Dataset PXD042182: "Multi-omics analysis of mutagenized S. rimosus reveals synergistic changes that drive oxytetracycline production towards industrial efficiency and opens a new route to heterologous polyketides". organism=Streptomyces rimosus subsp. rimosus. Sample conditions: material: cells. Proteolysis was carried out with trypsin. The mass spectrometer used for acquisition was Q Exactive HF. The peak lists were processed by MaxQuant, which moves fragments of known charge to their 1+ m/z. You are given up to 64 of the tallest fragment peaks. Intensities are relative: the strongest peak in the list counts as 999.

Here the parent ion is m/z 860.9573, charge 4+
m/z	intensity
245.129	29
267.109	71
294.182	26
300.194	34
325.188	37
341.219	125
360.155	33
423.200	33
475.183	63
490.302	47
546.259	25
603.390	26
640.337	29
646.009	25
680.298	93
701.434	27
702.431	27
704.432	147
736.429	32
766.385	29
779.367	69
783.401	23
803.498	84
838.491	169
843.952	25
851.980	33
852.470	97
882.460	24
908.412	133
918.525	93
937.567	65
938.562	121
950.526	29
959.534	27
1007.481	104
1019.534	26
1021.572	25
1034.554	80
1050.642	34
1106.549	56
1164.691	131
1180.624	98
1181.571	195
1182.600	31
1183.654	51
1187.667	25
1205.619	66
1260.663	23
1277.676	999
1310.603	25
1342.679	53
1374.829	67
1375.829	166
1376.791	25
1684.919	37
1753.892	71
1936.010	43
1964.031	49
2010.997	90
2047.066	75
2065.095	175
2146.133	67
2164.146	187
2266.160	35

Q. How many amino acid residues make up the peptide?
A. It contains 31 residues.

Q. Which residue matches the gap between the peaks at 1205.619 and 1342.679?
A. A residue mass of 137.059, that of histidine (H), matches the observed gap of 137.060.

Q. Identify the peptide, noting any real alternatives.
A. HEGVQEVEVVVHKPDAPITVPFDDVTITITR
Chance of being right: 99%

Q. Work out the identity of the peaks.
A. 1277.68 [y11]; 2164.15 [b20]; 704.43 [y6]; 908.41 [b8]; 1007.48 [b9]; 1180.62 [y10]; 680.30 [b6]; 918.53 [y8]; 803.50 [y7]; 2047.07 [b19-H2O]; 267.11 [b2]; 1753.89 [b16]; 779.37 [b7]; 2146.13 [b20-H2O]; 1205.62 [b11]; 475.18 [internal-PFDD]; 1106.55 [b10]; 1342.68 [b12]; 1964.03 [b18]; 490.30 [y4]; 360.16 [internal-PFD]; 423.20 [b4]; 245.13 [internal-PF]; 603.39 [y5]

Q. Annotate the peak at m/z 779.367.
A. The m/z 779.367 peak is b7, meaning the first 7 residues (HEGVQEV), charge 1+.

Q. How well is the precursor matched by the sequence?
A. Computed m/z 860.9570, giving +0.4 ppm error.

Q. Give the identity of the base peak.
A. The peak at m/z 1277.676 is assigned to y11, which represents the last 11 residues (PFDDVTITITR), charge 1+.